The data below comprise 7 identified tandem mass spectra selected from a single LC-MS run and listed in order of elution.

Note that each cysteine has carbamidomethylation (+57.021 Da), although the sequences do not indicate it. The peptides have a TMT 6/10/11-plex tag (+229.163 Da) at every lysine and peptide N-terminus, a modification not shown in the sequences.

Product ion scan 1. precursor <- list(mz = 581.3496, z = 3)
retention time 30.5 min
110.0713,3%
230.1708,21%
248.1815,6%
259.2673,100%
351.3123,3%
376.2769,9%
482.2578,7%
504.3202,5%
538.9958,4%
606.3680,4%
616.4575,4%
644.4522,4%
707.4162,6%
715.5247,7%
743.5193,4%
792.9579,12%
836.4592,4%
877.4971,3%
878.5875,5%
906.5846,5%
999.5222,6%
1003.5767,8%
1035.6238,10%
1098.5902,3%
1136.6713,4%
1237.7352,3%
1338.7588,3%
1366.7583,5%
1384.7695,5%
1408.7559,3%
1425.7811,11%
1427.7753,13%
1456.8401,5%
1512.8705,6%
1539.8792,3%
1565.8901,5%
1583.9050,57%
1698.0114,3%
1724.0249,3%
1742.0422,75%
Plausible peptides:
1) GKVYETTEK (prob. 99%)
Matched intensity: 39%
Cleavages seen: 6 of 8
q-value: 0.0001
Order not shown by the fragments: G1-K2, T7-E8
Fragment ions: 1742.0422 is precursor | 230.1708 is cleaved tag | 1035.6238 is b5 | 376.2769 is y1 | 715.5247 is a3 | 707.4162 is y4 | 999.5222 is y6 | 878.5875 is a4 | 906.5846 is b4 | 1366.7583 is b8 | 644.4522 is b2 | 1136.6713 is b6 | 836.4592 is y5 | 606.3680 is y3 | 743.5193 is b3 | 616.4575 is a2 | 1098.5902 is y7

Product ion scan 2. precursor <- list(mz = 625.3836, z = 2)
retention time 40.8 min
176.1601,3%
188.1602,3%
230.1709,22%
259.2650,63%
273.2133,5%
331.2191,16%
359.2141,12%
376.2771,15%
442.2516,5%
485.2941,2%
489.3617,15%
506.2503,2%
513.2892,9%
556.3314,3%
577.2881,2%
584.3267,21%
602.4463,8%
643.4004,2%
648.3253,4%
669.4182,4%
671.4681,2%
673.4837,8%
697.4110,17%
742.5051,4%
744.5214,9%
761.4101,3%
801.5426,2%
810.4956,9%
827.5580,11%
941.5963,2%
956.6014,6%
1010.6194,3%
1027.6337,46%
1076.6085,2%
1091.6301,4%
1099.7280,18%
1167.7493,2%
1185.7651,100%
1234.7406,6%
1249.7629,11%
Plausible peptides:
1) EM[Oxidation]AAILK (prob. 99%)
Matched intensity: 41%
Cleavages seen: 6 of 6
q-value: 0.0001
Order not shown by the fragments: none
Fragment ions: 230.1709 is cleaved tag | 584.3267 is b4-CH4SO | 697.4110 is b5-CH4SO | 331.2191 is a1 | 489.3617 is y2 | 376.2771 is y1 | 359.2141 is b1 | 1249.7629 is precursor | 827.5580 is y6-CH4SO | 744.5214 is y5 | 513.2892 is b3-CH4SO | 810.4956 is b6-CH4SO | 673.4837 is y4 | 602.4463 is y3 | 442.2516 is b2-CH4SO | 648.3253 is b4 | 761.4101 is b5 | 577.2881 is b3 | 506.2503 is b2

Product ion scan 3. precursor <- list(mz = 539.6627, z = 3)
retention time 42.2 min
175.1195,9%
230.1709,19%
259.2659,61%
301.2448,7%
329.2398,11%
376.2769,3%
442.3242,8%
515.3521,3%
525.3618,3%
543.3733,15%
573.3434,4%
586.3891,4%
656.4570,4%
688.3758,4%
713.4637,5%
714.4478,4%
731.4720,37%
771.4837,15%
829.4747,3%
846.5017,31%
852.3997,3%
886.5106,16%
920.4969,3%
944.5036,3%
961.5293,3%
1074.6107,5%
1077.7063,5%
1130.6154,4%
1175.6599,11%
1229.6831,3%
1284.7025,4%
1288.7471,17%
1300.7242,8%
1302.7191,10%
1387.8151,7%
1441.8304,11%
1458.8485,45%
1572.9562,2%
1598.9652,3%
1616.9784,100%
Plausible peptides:
1) VLTIDDQAKR (prob. 99%)
Matched intensity: 65%
Cleavages seen: 7 of 9
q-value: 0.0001
Order not shown by the fragments: Q7-K9
Fragment ions: 1616.9784 is precursor | 731.4720 is y4 | 846.5017 is y5 | 230.1709 is cleaved tag | 1288.7471 is y9 | 886.5106 is b6 | 543.3733 is b3 | 771.4837 is b5 | 329.2398 is b1 | 1175.6599 is y8 | 175.1195 is y1 | 442.3242 is b2 | 301.2448 is a1 | 713.4637 is y4-H2O | 1074.6107 is y7 | 714.4478 is y4-NH3 | 586.3891 is y3-NH3 | 656.4570 is b4 | 961.5293 is y6 | 515.3521 is y2-NH3 | 829.4747 is y5-NH3 | 944.5036 is y6-NH3 | 525.3618 is b3-H2O

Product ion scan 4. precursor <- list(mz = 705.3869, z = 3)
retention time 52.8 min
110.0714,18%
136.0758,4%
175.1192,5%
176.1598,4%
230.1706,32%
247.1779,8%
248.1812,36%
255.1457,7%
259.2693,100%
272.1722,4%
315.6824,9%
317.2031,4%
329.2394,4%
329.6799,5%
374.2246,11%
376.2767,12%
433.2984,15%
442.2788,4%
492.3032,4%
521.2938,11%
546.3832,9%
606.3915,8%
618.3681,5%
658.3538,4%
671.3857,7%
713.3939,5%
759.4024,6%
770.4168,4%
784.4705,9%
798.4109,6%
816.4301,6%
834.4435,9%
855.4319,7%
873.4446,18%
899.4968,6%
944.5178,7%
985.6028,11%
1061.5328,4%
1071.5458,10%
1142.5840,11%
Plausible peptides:
1) TTSVTDSGTM[Oxidation]LTQLGK (prob. 90%)
Matched intensity: 20%
Cleavages seen: 5 of 15
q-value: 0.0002
Order not shown by the fragments: T1-V4, T5-D6, S7-Q13
Fragment ions: 230.1706 is cleaved tag | 433.2984 is y2 | 376.2767 is y1 | 546.3832 is y3 | 834.4435 is b6 | 816.4301 is b6-H2O | 618.3681 is b4 | 1061.5328 is b9-H2O

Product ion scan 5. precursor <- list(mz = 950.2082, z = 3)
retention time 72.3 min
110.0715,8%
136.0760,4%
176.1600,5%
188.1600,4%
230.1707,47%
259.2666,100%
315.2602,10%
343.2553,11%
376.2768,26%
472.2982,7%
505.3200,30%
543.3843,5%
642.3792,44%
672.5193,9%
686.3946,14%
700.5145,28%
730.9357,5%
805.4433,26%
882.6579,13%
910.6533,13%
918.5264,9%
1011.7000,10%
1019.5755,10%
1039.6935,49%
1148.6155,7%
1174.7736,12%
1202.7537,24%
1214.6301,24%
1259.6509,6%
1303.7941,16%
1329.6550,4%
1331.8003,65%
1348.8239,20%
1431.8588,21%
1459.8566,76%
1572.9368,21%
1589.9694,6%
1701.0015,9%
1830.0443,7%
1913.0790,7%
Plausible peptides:
1) IKPIEYEQLQETLYHEK (prob. 99%)
Matched intensity: 73%
Cleavages seen: 15 of 16
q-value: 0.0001
Order not shown by the fragments: P3-I4
Fragment ions: 1459.8566 is b8 | 1331.8003 is b7 | 1039.6935 is b5 | 230.1707 is cleaved tag | 642.3792 is y3 | 505.3200 is y2 | 700.5145 is b2 | 376.2768 is y1 | 805.4433 is y4 | 1202.7537 is b6 | 1431.8588 is a8 | 1572.9368 is b9 | 910.6533 is b4 | 882.6579 is a4 | 343.2553 is b1 | 1011.7000 is a5 | 1019.5755 is y6 | 315.2602 is a1 | 1701.0015 is b10 | 672.5193 is a2 | 918.5264 is y5 | 110.0715 is immonium H | 1148.6155 is y7 | 1913.0790 is b12-H2O | 1830.0443 is b11 | 1259.6509 is y8-NH3 | 136.0760 is immonium Y

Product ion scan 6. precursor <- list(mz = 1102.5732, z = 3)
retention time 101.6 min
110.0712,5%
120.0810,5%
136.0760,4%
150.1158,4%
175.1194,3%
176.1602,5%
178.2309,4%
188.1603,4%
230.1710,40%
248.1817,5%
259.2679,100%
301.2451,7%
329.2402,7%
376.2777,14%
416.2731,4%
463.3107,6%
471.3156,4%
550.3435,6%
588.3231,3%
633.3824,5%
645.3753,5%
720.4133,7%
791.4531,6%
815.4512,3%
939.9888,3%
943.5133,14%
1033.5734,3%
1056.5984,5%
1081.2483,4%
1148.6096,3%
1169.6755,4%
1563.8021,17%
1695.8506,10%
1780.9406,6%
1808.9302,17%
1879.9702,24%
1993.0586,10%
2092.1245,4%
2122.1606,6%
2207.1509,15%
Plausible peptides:
1) EQTLNQLLVEM[Oxidation]DGFSANEGIIIIAATNR (prob. 90%)
Matched intensity: 22%
Cleavages seen: 7 of 27
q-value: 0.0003
Order not shown by the fragments: E1-T3, L4-N5, V9-I22, I23-N27
Fragment ions: 230.1710 is cleaved tag | 943.5133 is b6 | 1056.5984 is b7 | 645.3753 is y6 | 120.0810 is immonium F | 1169.6755 is b8 | 1081.2483 is precursor-CH4SO³⁺ | 175.1194 is y1 | 815.4512 is b5 | 588.3231 is b3

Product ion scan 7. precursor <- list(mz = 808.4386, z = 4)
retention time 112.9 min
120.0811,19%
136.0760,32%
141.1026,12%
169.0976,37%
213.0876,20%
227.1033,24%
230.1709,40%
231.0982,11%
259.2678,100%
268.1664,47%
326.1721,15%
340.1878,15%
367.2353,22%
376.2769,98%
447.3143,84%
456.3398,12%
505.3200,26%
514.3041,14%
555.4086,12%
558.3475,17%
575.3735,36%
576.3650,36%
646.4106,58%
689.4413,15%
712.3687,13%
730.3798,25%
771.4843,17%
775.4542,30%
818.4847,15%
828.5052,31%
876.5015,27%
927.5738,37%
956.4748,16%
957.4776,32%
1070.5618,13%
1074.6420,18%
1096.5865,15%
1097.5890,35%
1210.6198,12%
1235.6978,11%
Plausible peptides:
1) LIVTDGVFSM[Oxidation]DGNIAPLPDIVELAEK (prob. 90%)
Matched intensity: 33%
Cleavages seen: 10 of 25
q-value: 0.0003
Order not shown by the fragments: L1-I2, T4-D5, S9-V21, L23-A24
Fragment ions: 376.2769 is y1 | 230.1709 is cleaved tag | 927.5738 is b7 | 828.5052 is b6 | 505.3200 is y2 | 120.0811 is immonium F | 1074.6420 is b8 | 558.3475 is y3-H2O | 771.4843 is b5 | 818.4847 is y5 | 689.4413 is y4 | 326.1721 is internal LPD | 1070.5618 is y18-NH3²⁺ | 456.3398 is b2 | 555.4086 is b3

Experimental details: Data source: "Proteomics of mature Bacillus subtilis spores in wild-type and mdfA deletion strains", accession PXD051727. The sample was prepared from Bacillus subtilis PY79. Experimental condition: strain: PY79; material: mature spores; extract: high pH reversed-phase peptide fraction; fraction: 4. Enzymatic digestion was performed using trypsin. Note that the instrument was Orbitrap Fusion.